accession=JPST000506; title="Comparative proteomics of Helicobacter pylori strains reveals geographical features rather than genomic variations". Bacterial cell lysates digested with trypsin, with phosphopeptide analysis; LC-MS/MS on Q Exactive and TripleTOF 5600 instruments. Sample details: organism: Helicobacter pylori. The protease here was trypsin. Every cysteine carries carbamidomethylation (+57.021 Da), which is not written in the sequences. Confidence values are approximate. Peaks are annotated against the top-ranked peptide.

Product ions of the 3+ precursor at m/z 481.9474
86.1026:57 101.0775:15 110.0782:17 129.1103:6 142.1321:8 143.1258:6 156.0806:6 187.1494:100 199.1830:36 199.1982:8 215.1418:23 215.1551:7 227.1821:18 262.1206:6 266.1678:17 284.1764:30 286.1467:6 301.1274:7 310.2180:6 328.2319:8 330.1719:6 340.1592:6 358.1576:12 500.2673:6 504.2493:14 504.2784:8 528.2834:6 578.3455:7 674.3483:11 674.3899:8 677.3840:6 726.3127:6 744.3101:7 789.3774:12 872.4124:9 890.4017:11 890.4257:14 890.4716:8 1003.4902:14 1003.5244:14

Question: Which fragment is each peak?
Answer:
mz,ion
284.1764,y(2) +HK
504.2493,y(4) +GY
674.3483,y(6) +GI
789.3774,y(7) +D
890.4257,y(8) +T
1003.5244,y(9) +I
215.1418,b(2) +TL
328.2319,b(3) +L
872.4124,y(8)-18
310.2180,b(3)-18
187.1494,a(2)
301.1274,int YH

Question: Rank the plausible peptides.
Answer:
1. TLLIITDGIGYHK (0.99)

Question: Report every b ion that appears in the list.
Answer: b2 and b3.

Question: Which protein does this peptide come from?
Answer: 2,3-bisphosphoglycerate-independent phosphoglycerate mutase (gpmI, A0AAE7DVC5, Helicobacter pylori), residues 5 to 17.

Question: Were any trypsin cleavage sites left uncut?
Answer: It has none.